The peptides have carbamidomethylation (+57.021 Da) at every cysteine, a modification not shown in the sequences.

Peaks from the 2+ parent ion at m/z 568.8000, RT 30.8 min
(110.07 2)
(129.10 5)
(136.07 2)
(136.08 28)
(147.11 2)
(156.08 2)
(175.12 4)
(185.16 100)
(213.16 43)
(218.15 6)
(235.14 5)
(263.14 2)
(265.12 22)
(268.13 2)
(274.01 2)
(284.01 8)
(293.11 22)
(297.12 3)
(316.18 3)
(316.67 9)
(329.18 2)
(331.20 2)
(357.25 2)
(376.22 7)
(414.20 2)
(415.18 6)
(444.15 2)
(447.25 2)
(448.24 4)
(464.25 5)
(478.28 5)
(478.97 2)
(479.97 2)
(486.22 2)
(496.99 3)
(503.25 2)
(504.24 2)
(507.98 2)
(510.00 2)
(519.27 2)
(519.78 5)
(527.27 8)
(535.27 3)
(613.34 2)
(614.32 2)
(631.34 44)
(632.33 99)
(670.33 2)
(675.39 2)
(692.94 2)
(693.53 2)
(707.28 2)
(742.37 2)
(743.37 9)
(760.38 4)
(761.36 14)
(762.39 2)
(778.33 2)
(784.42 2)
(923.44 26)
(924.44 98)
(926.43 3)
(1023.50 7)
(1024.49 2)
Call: LVYEPSTQ(deam)AK (confidence 90%)
Mods: deamidation on Q8; Calculated mass: 1135.5761 Da; Mass error: +8.2 ppm; Share of listed intensity explained: 74%; Taxon: Homo sapiens; Neutral mass: 1135.585 Da; Stretches of unproven order: T7-Q8
Fragment ions: 147.11 y1, 218.15 y2, 448.24 y4, 535.27 y5, 632.33 y6, 316.67 y6^2+, 761.36 y7, 924.44 y8, 1023.50 y9, 213.16 b2, 376.22 b3, 129.10 y1-H2O, 329.18 y3-H2O, 614.32 y6-H2O, 743.37 y7-H2O, 503.25 y9-H2O^2+, 185.16 a2, 235.14 VY-CO internal, 263.14 VY internal, 265.12 YE-CO internal, 293.11 YE internal, 415.18 EPST internal, 486.22 PSTQ(deam)A internal, 136.08 immonium Y

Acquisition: Organism: Homo sapiens. Enzyme: trypsin. Fragmentation was done with HCD.